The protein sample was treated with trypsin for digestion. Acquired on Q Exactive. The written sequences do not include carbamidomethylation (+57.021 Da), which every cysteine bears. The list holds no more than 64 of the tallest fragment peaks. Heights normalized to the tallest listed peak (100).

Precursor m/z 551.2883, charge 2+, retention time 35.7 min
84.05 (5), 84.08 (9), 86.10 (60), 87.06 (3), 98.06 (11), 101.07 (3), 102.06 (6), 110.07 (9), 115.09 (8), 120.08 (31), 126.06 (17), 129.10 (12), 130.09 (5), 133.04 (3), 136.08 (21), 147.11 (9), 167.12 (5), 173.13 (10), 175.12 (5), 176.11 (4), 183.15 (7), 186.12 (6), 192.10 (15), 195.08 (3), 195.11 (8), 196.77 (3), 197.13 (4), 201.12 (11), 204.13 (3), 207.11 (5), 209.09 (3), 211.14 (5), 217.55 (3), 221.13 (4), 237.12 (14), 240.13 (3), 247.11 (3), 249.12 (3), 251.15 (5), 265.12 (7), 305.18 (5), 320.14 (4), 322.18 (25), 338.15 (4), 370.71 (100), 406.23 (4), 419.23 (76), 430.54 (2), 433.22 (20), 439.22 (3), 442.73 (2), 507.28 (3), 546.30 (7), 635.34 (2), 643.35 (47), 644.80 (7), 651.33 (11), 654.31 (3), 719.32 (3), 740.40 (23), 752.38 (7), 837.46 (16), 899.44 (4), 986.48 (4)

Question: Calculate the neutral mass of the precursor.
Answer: The expression (m/z − 1.00728) × 2 evaluates to 1100.562 Da.

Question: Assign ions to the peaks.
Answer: 175.12: y1, 433.22: y5, 546.30: y6, 643.35: y7, 322.18: y7²⁺, 740.40: y8, 370.71: y8²⁺, 837.46: y9, 419.23: y9²⁺, 265.12: b2, 247.11: b2-H2O, 237.12: a2, 167.12: PP-CO internal, 183.15: PI-CO internal, 195.11: PP internal, 211.14: PI internal, 86.10: imm. L/I, 136.08: imm. Y

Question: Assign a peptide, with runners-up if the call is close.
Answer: YTPPPIGGSGR
How sure: 99%

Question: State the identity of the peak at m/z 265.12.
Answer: The ion b2 accounts for m/z 265.12: the first 2 residues (YT), charge 1+.

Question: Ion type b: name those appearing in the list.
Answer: b2.

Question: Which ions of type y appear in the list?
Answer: y1, y5, y6, y7, y8 and y9.